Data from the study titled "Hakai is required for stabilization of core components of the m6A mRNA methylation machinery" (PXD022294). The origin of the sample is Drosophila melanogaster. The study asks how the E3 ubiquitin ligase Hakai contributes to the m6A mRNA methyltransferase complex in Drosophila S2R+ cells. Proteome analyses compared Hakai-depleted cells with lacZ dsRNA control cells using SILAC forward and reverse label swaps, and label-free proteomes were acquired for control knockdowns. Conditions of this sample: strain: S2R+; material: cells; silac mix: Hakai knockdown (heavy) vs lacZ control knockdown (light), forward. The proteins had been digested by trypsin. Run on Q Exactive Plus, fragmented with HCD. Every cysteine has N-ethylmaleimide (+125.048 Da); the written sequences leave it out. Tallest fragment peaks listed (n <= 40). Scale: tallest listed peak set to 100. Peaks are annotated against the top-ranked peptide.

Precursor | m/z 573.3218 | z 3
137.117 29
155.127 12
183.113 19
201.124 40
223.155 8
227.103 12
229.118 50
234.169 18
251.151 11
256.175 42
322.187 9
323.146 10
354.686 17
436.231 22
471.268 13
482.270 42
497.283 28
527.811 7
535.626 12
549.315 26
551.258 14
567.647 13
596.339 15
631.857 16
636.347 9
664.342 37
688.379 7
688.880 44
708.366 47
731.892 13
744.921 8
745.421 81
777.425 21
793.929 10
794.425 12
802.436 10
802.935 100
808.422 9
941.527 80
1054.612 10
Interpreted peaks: 155.13 [y1], 256.18 [y2], 482.27 [y4], 708.37 [y6], 354.69 [y6++], 941.53 [y8], 471.27 [y8++], 1054.61 [y9], 527.81 [y9++], 596.34 [y10++], 631.86 [y11++], 688.88 [y12++], 745.42 [y13++], 802.94 [y14++], 535.63 [y14+++], 229.12 [b2], 664.34 [b6], 777.43 [b7], 731.89 [b13++], 137.12 [y1-H2O], 793.93 [y14-H2O++], 794.43 [y14-NH3++], 497.28 [b9-NH3++], 201.12 [a2], 636.35 [a6], 567.65 [precursor-NH3+++], 223.16 [int. HI-CO], 227.10 [int. PE], 234.17 [int. PK[Label:13C(6)15N(2)]], 251.15 [int. HI], 322.19 [int. AHI], 323.15 [int. NAH], 436.23 [int. LNAH]
Putative peptide: LDLNAHIPK[Label:13C(6)15N(2)]PEPETK[Label:13C(6)15N(2)] (prob. 99%)
Elemental formula: C64[13C]12H124N16[15N]4O24
Monoisotopic mass: 1716.9381 Da
Precursor error: +3.2 ppm
Backbone bonds with an ion: 11 of 14
Neutral mass: 1716.944 Da
Residues whose order the peaks leave open: P8-K9, P10-E11, P12-E13